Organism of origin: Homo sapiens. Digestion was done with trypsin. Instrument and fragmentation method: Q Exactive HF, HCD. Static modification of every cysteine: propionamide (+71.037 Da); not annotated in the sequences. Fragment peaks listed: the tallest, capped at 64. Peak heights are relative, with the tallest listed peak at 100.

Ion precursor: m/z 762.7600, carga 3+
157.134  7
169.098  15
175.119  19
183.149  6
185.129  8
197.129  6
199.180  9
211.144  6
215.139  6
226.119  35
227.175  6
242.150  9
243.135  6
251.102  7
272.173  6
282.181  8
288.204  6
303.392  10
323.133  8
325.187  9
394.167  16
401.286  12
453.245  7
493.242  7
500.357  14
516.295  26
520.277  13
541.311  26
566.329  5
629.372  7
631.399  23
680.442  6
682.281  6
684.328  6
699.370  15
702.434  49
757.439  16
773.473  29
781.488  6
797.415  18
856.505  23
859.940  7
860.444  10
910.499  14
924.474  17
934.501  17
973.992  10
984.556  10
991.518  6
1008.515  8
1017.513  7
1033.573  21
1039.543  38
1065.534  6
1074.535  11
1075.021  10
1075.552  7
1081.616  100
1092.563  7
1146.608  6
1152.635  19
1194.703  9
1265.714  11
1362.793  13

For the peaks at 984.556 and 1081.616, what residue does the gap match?
The match is proline (P): gap 97.060, residue mass 97.053.

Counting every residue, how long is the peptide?
21 residues long.

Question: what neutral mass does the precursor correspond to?
The expression (m/z − 1.00728) × 3 evaluates to 2285.258 Da.

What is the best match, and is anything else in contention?
ALLQDSAPQPALPQVQIPFPR
Assignment confidence: high, 99%
Alternatives: nothing close

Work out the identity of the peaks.
- y1, 175.119
- y2, 272.173
- y4, 516.295
- y5, 629.372
- y6, 757.439
- y7, 856.505
- y8, 984.556
- y9, 1081.616
- y9^2, 541.311
- y10, 1194.703
- y11, 1265.714
- y12, 1362.793
- b2, 185.129
- b7, 699.370
- b9, 924.474
- b11, 1092.563
- b11-17, 1075.552
- a2, 157.134
- internal PAL, 282.181
- internal PQV, 325.187
- internal PQVQ, 453.245
- internal PQVQI, 566.329

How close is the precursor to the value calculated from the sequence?
Expected m/z 762.7583; deviation +2.2 ppm.

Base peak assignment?
The ion y9 accounts for m/z 1081.616: the last 9 residues (PQVQIPFPR), charge 1+.

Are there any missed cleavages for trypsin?
None were missed.

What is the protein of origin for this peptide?
Mitotic deacetylase-associated SANT domain protein (MIDEAS, Q6PJG2), residues 324 to 344.